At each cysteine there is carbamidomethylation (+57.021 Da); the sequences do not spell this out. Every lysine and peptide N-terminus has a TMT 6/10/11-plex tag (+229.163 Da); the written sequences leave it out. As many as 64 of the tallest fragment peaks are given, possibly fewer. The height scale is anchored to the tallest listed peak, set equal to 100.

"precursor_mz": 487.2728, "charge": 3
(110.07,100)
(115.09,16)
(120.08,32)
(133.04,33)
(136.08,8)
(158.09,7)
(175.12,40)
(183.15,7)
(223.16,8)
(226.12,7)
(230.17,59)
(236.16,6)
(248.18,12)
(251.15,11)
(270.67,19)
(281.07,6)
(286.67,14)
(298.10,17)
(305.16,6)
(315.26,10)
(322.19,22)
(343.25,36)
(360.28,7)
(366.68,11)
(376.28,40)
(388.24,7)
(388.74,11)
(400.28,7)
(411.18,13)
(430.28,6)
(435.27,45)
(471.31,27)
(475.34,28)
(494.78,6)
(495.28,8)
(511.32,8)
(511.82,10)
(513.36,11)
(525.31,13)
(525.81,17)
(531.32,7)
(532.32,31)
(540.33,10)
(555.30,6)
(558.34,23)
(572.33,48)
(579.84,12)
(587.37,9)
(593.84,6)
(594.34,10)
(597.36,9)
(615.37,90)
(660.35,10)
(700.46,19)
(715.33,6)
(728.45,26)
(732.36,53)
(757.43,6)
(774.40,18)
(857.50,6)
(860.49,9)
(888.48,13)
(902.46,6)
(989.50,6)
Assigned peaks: y1+ 175.12; y2+ 322.19; y3+ 435.27; y4+ 572.33; y4++ 286.67; y5+ 732.36; y5++ 366.68; y7+ 902.46; y8+ 989.50; b1+ 343.25; b2+ 471.31; b3+ 558.34; b4+ 615.37; b5+ 728.45; b6+ 888.48; y1-NH3+ 158.09; y2-NH3+ 305.16; y4-NH3+ 555.30; y5-NH3+ 715.33; b3-H2O+ 540.33; b4-H2O+ 597.36; a1+ 315.26; a4+ 587.37; a5+ 700.46; a6+ 860.49; internal-HL-CO 223.16; internal-HL 251.15; internal-CH 298.10; internal-ICH 411.18; imm. H 110.07; imm. F 120.08; imm. C(cam) 133.04; cleaved tag 230.17
Possible peptides:
* LQSGICHLFR (confidence 0.99)
Calculated mass: 1458.7968 Da | Matched intensity: 69% | Organism: Mus musculus

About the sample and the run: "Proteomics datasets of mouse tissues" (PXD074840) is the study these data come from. Source species: Mus musculus. Experimental condition: strain: C57BL/6N; sex: male and female mixed in TMT set. Cleavage enzyme: trypsin. The instrument in this experiment was Orbitrap Exploris 240; ions were fragmented by HCD.